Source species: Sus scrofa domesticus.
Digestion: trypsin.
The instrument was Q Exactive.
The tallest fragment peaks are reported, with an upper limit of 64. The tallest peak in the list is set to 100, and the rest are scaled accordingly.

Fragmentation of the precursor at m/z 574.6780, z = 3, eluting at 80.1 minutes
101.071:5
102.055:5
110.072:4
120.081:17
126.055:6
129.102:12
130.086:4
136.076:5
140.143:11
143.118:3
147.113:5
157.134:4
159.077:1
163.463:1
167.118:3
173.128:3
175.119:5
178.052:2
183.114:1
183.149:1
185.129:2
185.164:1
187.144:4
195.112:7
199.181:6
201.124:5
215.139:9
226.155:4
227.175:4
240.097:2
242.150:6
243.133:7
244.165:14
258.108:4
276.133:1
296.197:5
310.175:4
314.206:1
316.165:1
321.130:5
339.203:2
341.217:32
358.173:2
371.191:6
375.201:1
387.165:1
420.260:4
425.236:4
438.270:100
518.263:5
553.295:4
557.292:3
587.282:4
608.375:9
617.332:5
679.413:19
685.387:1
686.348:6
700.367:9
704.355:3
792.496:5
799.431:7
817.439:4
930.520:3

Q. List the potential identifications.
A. LEQFVSILIAGIPPPK (prob. 0.99)

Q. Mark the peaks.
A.
- 101.07: immonium Q
- 102.06: immonium E
- 120.08: immonium F
- 129.10: y(1)-H2O
- 130.09: y(1)-NH3
- 147.11: y(1)
- 157.13: int. IA-CO
- 167.12: int. PP-CO
- 173.13: int. SI-CO
- 183.11: int. SI-H2O
- 185.13: int. IA
- 195.11: int. PP
- 199.18: int. IL-CO
- 201.12: int. SI
- 215.14: a(2)
- 226.16: y(2)-H2O
- 227.18: int. IL
- 240.10: int. EQ-H2O
- 242.15: int. IAG
- 243.13: b(2)
- 244.17: y(2)
- 258.11: int. EQ
- 276.13: int. QF
- 296.20: int. SIL-H2O
- 314.21: int. SIL
- 339.20: int. AGIP
- 341.22: y(3)
- 371.19: b(3)
- 375.20: int. QFV
- 420.26: y(4)-H2O
- 438.27: y(4)
- 518.26: b(4)
- 608.38: y(6)
- 617.33: b(5)
- 679.41: y(7)
- 686.35: b(6)-H2O
- 704.36: b(6)
- 792.50: y(8)
- 799.43: b(7)-H2O
- 817.44: b(7)
- 930.52: b(8)

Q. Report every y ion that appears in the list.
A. y1, y2, y3, y4, y6, y7 and y8.

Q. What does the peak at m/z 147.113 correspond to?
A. m/z 147.113: y(1), the last residue (K), charge 1+.

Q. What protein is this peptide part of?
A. Purine nucleoside phosphorylase (PNP, A0A8D2CDT2), residues 286 to 301.

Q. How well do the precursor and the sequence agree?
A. m/z calculated: 574.6782. Resulting error: -0.3 ppm.